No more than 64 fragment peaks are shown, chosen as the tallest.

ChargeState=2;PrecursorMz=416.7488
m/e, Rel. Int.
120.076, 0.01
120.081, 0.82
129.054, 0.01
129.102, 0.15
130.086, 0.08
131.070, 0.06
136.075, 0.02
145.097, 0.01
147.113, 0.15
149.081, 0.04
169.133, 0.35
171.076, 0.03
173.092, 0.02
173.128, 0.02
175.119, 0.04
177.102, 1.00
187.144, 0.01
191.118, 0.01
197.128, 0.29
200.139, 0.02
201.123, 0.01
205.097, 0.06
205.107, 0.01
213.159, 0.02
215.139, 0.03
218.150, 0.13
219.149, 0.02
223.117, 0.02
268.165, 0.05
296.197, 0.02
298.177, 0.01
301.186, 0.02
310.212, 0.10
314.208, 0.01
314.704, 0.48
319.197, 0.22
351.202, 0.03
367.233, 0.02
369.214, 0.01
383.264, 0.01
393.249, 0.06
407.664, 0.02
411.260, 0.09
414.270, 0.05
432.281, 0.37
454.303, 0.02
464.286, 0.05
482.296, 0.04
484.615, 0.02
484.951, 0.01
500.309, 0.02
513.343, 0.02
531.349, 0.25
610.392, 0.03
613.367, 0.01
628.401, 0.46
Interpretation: GFPVLTAK
Assignment confidence: 99%
Modifications: none
Calculated monoisotopic mass: 831.4854 Da
Protein match: Aminopeptidase (AXG93_1193s1200, A0A176WNE6)
Species: Marchantia polymorpha
Measured neutral mass: 831.483 Da
Residues the ladder does not order: G1-F2
Peak identities: 120.081 [imm. F] | 129.102 [y1-H2O+] | 130.086 [y1-NH3+] | 145.097 [int(TA-CO)] | 147.113 [y1+] | 169.133 [int(PV-CO)] | 173.092 [int(TA)] | 177.102 [a2+] | 187.144 [int(LT-CO)] | 197.128 [int(PV)] | 200.139 [y2-H2O+] | 201.123 [y2-NH3+] | 205.097 [b2+] | 213.159 [int(VL)] | 215.139 [int(LT)] | 218.150 [y2+] | 296.197 [int(VLT-H2O)] | 301.186 [y3-H2O+] | 310.212 [int(PVL)] | 314.208 [int(VLT)] | 314.704 [y6++] | 319.197 [y3+] | 411.260 [int(PVLT)] | 414.270 [y4-H2O+] | 432.281 [y4+] | 482.296 [int(PVLTA)] | 513.343 [y5-H2O+] | 531.349 [y5+] | 610.392 [y6-H2O+] | 628.401 [y6+]

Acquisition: Species sampled: Marchantia polymorpha. Proteins were subjected to digestion with trypsin. Mass spectrometer Orbitrap Exploris 480, fragmentation HCD.